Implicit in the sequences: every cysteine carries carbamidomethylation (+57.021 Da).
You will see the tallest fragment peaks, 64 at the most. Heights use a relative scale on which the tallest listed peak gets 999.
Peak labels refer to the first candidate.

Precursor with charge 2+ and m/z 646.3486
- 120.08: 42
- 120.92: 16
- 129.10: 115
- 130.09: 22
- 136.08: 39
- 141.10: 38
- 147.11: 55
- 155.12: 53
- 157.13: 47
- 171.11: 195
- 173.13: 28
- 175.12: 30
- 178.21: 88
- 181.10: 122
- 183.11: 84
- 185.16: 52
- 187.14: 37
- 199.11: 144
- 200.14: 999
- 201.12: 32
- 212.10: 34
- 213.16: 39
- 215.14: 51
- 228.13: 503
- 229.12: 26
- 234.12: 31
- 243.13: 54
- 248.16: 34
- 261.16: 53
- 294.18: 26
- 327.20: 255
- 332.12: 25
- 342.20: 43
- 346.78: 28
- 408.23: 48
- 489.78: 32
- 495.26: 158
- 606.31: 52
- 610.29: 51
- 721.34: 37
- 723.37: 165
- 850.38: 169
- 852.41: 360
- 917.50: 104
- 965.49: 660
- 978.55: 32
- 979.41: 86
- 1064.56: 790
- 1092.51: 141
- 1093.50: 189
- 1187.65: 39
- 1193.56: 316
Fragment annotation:
- immonium F, 120.08
- y1-H2O+, 129.10
- y1-NH3+, 130.09
- y1+, 147.11
- int. IV-CO, 185.16
- a2+, 200.14
- int. LD-CO, 201.12
- int. IV, 213.16
- int. IE-CO, 215.14
- b2+, 228.13
- int. LD, 229.12
- int. IE, 243.13
- y2+, 261.16
- b3+, 327.20
- int. VIE, 342.20
- y3+, 408.23
- y4+, 495.26
- y5+, 610.29
- y6+, 723.37
- y7+, 852.41
- y8+, 965.49
- y9+, 1064.56
Sequence: NIVIELDSFNK [99%]
Mods: none | Molecular formula: C58H94N14O19 | Calculated mass: 1290.6820 Da | Precursor mass error: +0.5 ppm | Share of listed intensity explained: 67% | Bonds covered: 9 of 10 | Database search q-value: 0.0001

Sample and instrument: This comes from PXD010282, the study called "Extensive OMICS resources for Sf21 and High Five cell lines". The study's record names Spodoptera frugiperda and Trichoplusia ni. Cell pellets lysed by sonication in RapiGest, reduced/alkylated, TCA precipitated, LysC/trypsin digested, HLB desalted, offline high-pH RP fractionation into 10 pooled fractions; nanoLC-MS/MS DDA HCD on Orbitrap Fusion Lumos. Conditions of this sample: strain: High Five; material: cells; extract: tryptic peptides, high pH reversed-phase prefractionated; method: MaxQuant Andromeda peak list, HCD FTMS. The proteins had been digested by trypsin. Where isotope peaks gave a fragment's charge, it was converted to its singly charged m/z.